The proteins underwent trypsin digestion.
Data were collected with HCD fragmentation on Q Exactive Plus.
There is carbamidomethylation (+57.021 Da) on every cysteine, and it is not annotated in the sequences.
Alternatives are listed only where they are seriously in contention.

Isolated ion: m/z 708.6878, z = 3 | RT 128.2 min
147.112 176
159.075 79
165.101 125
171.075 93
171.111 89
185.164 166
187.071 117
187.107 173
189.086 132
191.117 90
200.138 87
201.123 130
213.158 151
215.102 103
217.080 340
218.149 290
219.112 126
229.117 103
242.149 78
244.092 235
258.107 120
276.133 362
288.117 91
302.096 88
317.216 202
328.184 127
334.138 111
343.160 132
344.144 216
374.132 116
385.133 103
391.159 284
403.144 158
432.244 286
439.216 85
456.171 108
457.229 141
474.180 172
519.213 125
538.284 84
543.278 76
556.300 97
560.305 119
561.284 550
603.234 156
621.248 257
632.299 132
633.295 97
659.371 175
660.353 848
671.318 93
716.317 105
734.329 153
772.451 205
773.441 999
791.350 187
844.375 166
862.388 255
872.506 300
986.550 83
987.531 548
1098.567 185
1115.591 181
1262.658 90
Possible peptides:
  TDADAFLGAFQDVLVEN[Deamidated]VAK [0.99]
PTMs: deamidation on N17
Elemental formula: C95H146N22O33
Calculated monoisotopic mass: 2123.0423 Da
Precursor error: -0.3 ppm
Residues the ladder does not order: T1-D2
Matched peaks: {"y7+": 773.441, "y6+": 660.353, "y5+": 561.284, "y9+": 987.531, "int. FQ": 276.133, "b2+": 217.080, "y8+": 872.506, "y2+": 218.149, "y4+": 432.244, "int. FQD": 391.159, "b6+": 621.248, "b9+": 862.388, "int. QD": 244.092, "int. VEN[Deamidated]": 344.144, "y3+": 317.216, "b8+": 791.350, "y10-NH3+": 1098.567, "y10+": 1115.591, "y1+": 147.112, "int. DV-CO": 187.107, "b5+": 474.180, "int. VL-CO": 185.164, "b9-H2O+": 844.375, "b4+": 403.144, "b6-H2O+": 603.234, "b7+": 734.329, "int. VL": 213.158, "int. LVEN[Deamidated]": 457.229, "int. QDV": 343.160, "a2+": 189.086, "y2-NH3+": 201.123, "int. DVL": 328.184, "int. AF": 219.112, "int. ADA": 258.107, "int. DA": 187.071, "int. DAF": 334.138, "b5-H2O+": 456.171, "b7-H2O+": 716.317, "b4-H2O+": 385.133, "int. DV": 215.102, "int. VE": 229.117, "b3+": 288.117, "int. AF-CO": 191.117, "y11+": 1262.658, "int. LG": 171.111, "int. DAD": 302.096, "y2-H2O+": 200.138, "int. DA-CO": 159.075, "int. LGA": 242.149, "y5-H2O+": 543.278}